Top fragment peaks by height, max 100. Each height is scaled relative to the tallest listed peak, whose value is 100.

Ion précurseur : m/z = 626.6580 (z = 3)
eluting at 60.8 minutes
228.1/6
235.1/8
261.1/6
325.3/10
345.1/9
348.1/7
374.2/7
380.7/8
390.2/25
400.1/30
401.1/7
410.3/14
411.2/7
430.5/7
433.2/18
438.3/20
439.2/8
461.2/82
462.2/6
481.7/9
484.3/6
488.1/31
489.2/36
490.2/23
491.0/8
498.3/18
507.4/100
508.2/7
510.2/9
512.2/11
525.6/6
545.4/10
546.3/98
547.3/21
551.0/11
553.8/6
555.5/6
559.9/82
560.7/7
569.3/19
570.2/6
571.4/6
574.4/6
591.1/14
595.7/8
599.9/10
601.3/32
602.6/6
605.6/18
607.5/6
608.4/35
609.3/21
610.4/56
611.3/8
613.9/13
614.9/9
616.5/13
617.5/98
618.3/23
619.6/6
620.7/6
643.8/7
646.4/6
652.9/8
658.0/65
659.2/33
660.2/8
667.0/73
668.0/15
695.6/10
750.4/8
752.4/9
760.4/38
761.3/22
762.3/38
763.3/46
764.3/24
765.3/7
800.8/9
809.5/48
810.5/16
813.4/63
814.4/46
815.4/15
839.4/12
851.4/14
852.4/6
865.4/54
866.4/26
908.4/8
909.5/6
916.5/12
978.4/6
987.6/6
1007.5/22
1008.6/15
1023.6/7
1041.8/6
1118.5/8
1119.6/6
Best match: SLDDHSPLPGVTLGDIGGK
Estimated confidence: 99%
Mods: none
Bond coverage: 10 of 18
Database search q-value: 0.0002
Measured neutral mass: 1876.952 Da
Residues whose order the peaks leave open: S1-L2, D3-L8, G17-K19
Fragment ions: 261.1 [y3], 374.2 [y4], 380.7 [y8 2+], 433.2 [b8 2+], 481.7 [b9 2+], 489.2 [y5], 507.4 [y11 2+], 510.2 [b10 2+], 546.3 [y6], 547.3 [y6 isotope], 551.0 [b11-H2O 2+], 559.9 [b11 2+], 601.3 [b12-H2O 2+], 610.4 [b12 2+], 658.0 [b13-H2O 2+], 667.0 [b13 2+], 695.6 [b14 2+], 760.4 [y8], 761.3 [y8 isotope], 809.5 [b16 2+], 839.4 [y17 2+], 865.4 [b8], 916.5 [y10], 1118.5 [b11], 1119.6 [b11 isotope]

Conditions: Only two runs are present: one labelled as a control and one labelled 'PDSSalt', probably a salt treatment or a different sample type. The digesting enzyme was trypsin. Fragmentation | CID. Expect fragment mass errors of up to 0.5 m/z.